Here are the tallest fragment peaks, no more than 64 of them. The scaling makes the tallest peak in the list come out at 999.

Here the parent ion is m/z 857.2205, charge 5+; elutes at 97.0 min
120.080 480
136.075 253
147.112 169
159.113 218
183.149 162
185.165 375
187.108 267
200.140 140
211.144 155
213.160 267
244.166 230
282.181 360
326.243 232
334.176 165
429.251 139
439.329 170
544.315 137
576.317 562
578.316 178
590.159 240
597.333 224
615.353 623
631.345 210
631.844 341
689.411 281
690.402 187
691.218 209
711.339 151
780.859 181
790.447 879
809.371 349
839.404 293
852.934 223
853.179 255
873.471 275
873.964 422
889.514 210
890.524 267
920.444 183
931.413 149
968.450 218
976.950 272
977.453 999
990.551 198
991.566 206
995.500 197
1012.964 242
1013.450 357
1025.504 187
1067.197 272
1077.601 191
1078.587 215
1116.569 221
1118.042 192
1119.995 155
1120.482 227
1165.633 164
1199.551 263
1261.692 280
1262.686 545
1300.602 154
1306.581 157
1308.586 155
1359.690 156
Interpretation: VIILVNTPTQYSIM(+15.99)IQNVDVYDEGPYTC(+71.04)SVQTDNHPK
Estimated confidence: about even
Identified fragments: 136.08 [Y immonium], 147.11 [y1], 185.17 [a2], 213.16 [b2], 244.17 [y2], 326.24 [b3], 439.33 [b4], 711.34 [y6], 780.86 [y13^2+], 809.37 [y14^2+], 839.40 [y7], 920.44 [y8-H2O], 931.41 [y16^2+], 1025.50 [y9], 1120.00 [y19^2+], 1199.55 [y10], 1300.60 [y11]

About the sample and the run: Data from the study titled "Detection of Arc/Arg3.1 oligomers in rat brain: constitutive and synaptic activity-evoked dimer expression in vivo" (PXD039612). Organism(s): Rattus norvegicus. For digestion, trypsin was used. Fragmentation was carried out by HCD, with Orbitrap Exploris 480 as the instrument.